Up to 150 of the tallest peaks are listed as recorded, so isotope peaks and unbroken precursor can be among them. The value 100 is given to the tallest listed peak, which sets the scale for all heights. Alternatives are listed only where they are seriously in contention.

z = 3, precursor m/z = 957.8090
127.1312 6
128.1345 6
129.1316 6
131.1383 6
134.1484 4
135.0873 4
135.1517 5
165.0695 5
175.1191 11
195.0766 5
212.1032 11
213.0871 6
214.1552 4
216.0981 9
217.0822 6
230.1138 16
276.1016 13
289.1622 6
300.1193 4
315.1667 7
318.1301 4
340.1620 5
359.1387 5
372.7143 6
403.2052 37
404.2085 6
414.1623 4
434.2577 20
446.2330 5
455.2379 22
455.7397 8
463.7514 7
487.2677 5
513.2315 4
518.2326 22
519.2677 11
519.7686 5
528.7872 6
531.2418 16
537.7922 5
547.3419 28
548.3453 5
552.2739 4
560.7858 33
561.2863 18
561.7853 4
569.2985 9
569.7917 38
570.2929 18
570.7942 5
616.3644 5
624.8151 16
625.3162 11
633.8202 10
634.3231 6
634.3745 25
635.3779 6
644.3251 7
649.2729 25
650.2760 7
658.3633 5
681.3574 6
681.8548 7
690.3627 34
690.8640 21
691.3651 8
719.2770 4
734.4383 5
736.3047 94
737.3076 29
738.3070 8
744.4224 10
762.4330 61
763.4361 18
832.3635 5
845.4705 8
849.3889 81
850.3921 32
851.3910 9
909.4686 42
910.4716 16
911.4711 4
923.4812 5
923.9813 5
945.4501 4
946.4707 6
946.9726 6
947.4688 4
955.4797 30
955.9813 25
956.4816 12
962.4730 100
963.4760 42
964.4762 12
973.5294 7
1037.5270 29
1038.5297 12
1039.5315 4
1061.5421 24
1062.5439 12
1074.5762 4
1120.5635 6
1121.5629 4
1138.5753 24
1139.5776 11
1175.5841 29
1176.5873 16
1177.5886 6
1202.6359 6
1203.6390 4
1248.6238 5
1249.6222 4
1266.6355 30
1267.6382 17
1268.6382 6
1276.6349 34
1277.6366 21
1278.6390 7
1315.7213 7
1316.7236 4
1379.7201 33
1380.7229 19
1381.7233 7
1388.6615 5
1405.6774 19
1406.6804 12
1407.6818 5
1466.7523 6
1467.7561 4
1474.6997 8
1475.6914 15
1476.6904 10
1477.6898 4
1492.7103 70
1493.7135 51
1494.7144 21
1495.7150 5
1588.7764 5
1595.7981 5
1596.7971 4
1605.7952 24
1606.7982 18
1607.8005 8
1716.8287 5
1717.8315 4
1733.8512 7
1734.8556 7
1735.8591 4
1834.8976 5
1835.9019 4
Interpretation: [TMTpro]-ELSQM[Oxidation]QTQISETNVILSMDNNR
Est. probability: 99%
Competing matches: none close
Theoretical neutral mass: 2870.4075 Da
Protein match: Keratin, type II cytoskeletal 1 (KRT1, P04264)
Residues: 322-343
Termini: one end was not made by the enzyme
Stretches of unproven order: none
What each peak is:
ion	m/z
reporter	127.13
reporter	128.13
reporter	129.13
reporter	131.14
reporter	134.15
reporter	135.15
y1+	175.12
int QT-H2O	212.10
int SQ	216.10
int SE	217.08
int QT	230.11
int QM[Oxidation]	276.10
y2+	289.16
int SET-H2O	300.12
int TNV	315.17
int SET	318.13
y3+	403.21
y3+ M+1	404.21
b1+	434.26
y4+	518.23
b2+	547.34
b2+ M+1	548.35
b3-H2O+	616.36
b3+	634.37
b3+ M+1	635.38
y5+	649.27
y5+ M+1	650.28
y6-NH3+	719.28
a4+	734.44
y6+	736.30
y6+ M+1	737.31
y6+ M+2	738.31
b4-H2O+	744.42
b4+	762.43
b4+ M+1	763.44
y7-NH3+	832.36
b5-CH4SO+	845.47
y7+	849.39
y7+ M+1	850.39
y7+ M+2	851.39
b5+	909.47
b5+ M+1	910.47
b5+ M+2	911.47
y8-NH3+	945.45
y8+	962.47
y8+ M+1	963.48
y8+ M+2	964.48
b6-CH4SO+	973.53
b6+	1037.53
b6+ M+1	1038.53
b6+ M+2	1039.53
y9+	1061.54
y9+ M+1	1062.54
b7-CH4SO+	1074.58
b7-H2O+	1120.56
b7-H2O+ M+1	1121.56
b7+	1138.58
b7+ M+1	1139.58
y10+	1175.58
y10+ M+1	1176.59
y10+ M+2	1177.59
b8-CH4SO+	1202.64
b8-CH4SO+ M+1	1203.64
b8-H2O+	1248.62
b8-H2O+ M+1	1249.62
b8+	1266.64
b8+ M+1	1267.64
b8+ M+2	1268.64
y11+	1276.63
y11+ M+1	1277.64
y11+ M+2	1278.64
b9-CH4SO+	1315.72
b9-CH4SO+ M+1	1316.72
b9+	1379.72
b9+ M+1	1380.72
b9+ M+2	1381.72
y12-NH3+	1388.66
y12+	1405.68
y12+ M+1	1406.68
y12+ M+2	1407.68
b10+	1466.75
b10+ M+1	1467.76
y13-H2O+	1474.70
y13-NH3+	1475.69
y13-NH3+ M+1	1476.69
y13-NH3+ M+2	1477.69
y13+	1492.71
y13+ M+1	1493.71
y13+ M+2	1494.71
y13+ M+3	1495.72
y14-NH3+	1588.78
b11+	1595.80
b11+ M+1	1596.80
y14+	1605.80
y14+ M+1	1606.80
y14+ M+2	1607.80
y15-NH3+	1716.83
y15-NH3+ M+1	1717.83
y15+	1733.85
y15+ M+1	1734.86
y15+ M+2	1735.86
y16+	1834.90
y16+ M+1	1835.90

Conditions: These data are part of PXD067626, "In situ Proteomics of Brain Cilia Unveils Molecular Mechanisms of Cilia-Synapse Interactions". The sample material stems from Mus musculus. Sample conditions: extract: streptavidin-enriched biotinylated proteins. Proteins were subjected to digestion with trypsin. Fragmentation: HCD.